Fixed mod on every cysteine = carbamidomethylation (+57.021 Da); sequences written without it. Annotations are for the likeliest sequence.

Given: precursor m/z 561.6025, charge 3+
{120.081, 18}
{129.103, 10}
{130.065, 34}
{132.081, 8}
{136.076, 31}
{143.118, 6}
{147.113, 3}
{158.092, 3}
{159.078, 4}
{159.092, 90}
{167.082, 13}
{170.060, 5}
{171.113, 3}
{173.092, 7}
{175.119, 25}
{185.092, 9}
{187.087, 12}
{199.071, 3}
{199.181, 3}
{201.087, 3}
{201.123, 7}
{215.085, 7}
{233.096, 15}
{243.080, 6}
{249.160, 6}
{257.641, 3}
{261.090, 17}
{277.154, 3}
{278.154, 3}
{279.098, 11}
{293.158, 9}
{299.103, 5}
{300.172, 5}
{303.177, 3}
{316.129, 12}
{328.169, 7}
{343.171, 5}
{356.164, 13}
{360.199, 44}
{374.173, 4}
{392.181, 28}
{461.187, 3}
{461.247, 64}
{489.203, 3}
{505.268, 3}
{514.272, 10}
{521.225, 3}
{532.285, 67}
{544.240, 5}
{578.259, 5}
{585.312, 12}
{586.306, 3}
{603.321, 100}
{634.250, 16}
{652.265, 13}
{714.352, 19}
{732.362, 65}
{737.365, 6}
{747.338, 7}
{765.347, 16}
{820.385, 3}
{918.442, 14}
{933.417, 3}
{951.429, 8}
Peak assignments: 175.119 is y1 +R, 303.177 is y2 +Q, 360.199 is y3 +G, 461.247 is y4 +T, 532.285 is y5 +A, 603.321 is y6 +A, 732.362 is y7 +E, 918.442 is y8 +W, 261.090 is b2 +EM, 374.173 is b3 +I, 652.265 is b5 +YD, 765.347 is b6 +L, 951.429 is b7 +W, 158.092 is y1-NH3, 343.171 is y3-NH3, 514.272 is y5-H2O, 257.641 is y5-H2O²⁺, 585.312 is y6-H2O, 293.158 is y6-H2O²⁺, 714.352 is y7-H2O, 243.080 is b2-H2O, 356.164 is b3-H2O, 634.250 is b5-H2O, 747.338 is b6-H2O, 933.417 is b7-H2O, 233.096 is a2, 159.078 is internal TG, 173.092 is internal AT, 201.087 is internal EA, 249.160 is internal IY-CO, 277.154 is internal IY, 279.098 is internal YD, 300.172 is internal LW, 316.129 is internal WE, 392.181 is internal IYD, 505.268 is internal IYDL, 544.240 is internal DLWE, 578.259 is internal YDLW, 136.076 is Y immonium, 159.092 is W immonium
Putative peptide: EMIYDLWEAATGQR (very strong)
Mods: none
Molecular formula: C74H111N19O24S
Calculated monoisotopic mass: 1681.7770 Da
Precursor error: +5.1 ppm
Share of listed intensity explained: 81%
Cleavages seen: 11 of 13
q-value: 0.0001
Residues whose order the peaks leave open: E1-M2, Y4-D5

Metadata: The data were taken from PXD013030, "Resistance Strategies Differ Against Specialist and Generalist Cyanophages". Sample conditions: organism: Synechococcus; treatment: cyanophage infection. Protease for the digest: trypsin. For these measurements the instrument was Q Exactive and fragmentation was done by HCD.